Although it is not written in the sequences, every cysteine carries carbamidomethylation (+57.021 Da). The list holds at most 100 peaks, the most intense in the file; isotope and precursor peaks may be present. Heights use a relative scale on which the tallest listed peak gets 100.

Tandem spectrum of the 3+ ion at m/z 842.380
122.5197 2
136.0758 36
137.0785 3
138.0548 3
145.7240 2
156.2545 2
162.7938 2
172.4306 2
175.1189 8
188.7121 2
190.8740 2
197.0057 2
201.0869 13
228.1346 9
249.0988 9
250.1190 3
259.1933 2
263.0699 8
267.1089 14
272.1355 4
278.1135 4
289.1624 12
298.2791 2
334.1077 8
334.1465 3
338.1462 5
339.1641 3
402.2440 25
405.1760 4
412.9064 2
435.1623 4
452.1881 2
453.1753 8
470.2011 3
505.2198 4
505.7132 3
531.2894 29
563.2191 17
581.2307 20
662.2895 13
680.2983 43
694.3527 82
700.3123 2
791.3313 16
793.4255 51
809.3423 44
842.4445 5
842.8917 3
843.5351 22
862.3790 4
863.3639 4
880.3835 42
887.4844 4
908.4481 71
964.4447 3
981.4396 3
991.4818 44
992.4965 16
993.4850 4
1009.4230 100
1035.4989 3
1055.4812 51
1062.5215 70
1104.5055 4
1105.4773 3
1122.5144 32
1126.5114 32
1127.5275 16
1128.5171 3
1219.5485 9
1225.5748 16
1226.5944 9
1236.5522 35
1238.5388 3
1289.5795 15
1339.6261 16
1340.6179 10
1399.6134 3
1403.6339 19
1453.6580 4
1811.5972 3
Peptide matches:
1) EHADQVEAELNYAM[+15.9949]DVYELNR (prob. 0.99)
Elemental formula: C107H161N29O40S; Intensity explained: 87%; Backbone bonds with an ion: 19 of 20; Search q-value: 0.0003; Residues the ladder does not order: E1-H2
Matched peaks:
175.1189: y1
289.1624: y2
402.2440: y3
531.2894: y4
694.3527: y5
793.4255: y6
908.4481: y7
1055.4812: y8
1126.5114: y9
1289.5795: y10
1403.6339: y11
267.1089: b2
338.1462: b3
453.1753: b4
581.2307: b5
680.2983: b6
809.3423: b7
405.1760: b7 2+
880.3835: b8
1009.4230: b9
505.2198: b9 2+
1122.5144: b10
1236.5522: b11
1399.6134: b12
700.3123: b12 2+
272.1355: y2-NH3
339.1641: y5-NH3 2+
991.4818: y8-CH4SO
1062.5215: y9-CH4SO
1339.6261: y11-CH4SO
964.4447: y16-NH3 2+
249.0988: b2-H2O
435.1623: b4-H2O
563.2191: b5-H2O
662.2895: b6-H2O
791.3313: b7-H2O
862.3790: b8-H2O
863.3639: b8-NH3
1104.5055: b10-H2O
1105.4773: b10-NH3
201.0869: int(EA)
228.1346: int(QV)
250.1190: int(NY-CO)
263.0699: int(M[+15.9949]D)
278.1135: int(NY)
334.1077: int(AM[+15.9949]D)
452.1881: int(HADQ)
136.0758: immonium Y
137.0785: immonium Y isotope
1340.6179: y11-CH4SO isotope

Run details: The study's record names Spodoptera frugiperda and Trichoplusia ni. Sample details: strain: High Five; material: cells; extract: tryptic peptides, high pH reversed-phase prefractionated; method: MaxQuant Andromeda peak list, HCD FTMS. Proteins were digested with trypsin. Fragment peaks have been charge-reduced to 1+ wherever their charge could be determined.